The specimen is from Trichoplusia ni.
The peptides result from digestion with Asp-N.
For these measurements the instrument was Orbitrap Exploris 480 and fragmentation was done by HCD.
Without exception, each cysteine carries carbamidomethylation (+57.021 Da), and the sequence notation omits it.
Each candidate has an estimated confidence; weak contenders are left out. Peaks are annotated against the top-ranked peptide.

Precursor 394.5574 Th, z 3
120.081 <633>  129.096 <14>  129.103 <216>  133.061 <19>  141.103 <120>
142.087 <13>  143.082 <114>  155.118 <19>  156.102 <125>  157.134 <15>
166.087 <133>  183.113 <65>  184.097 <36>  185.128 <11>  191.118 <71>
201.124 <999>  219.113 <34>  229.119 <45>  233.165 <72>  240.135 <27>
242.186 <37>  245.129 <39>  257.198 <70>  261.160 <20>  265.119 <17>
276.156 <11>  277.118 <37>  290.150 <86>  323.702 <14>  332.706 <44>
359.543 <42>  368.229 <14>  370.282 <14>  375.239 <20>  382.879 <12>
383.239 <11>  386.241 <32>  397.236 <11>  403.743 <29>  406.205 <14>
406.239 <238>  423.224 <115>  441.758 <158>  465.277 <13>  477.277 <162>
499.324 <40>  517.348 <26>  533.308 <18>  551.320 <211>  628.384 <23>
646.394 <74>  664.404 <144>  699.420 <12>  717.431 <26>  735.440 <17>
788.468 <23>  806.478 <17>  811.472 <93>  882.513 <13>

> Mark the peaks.
y1 166.087
y3 423.224
y4 551.320
y5 664.404
y5²⁺ 332.706
y6 811.472
y6²⁺ 406.239
y7 882.513
y7²⁺ 441.758
y8²⁺ 477.277
b2 229.119
y2-H2O 277.118
y4-H2O 533.308
y5-H2O 646.394
y5-H2O²⁺ 323.702
y6-H2O²⁺ 397.236
a2 201.124
int AA 143.082
int IA-CO 157.134
int IA 185.128
int AF-CO 191.118
int AF 219.113
int FI-CO 233.165
int IK 242.186
int KK 257.198
int FI 261.160
int AAF 290.150
int KKE-H2O 368.229
int IKK 370.282
int KKE 386.241
int IKKE 499.324
int FIKK 517.348
Imm-F 120.081

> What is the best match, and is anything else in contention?
DIAAFIKKEF, probability 0.99

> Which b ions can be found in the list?
b2.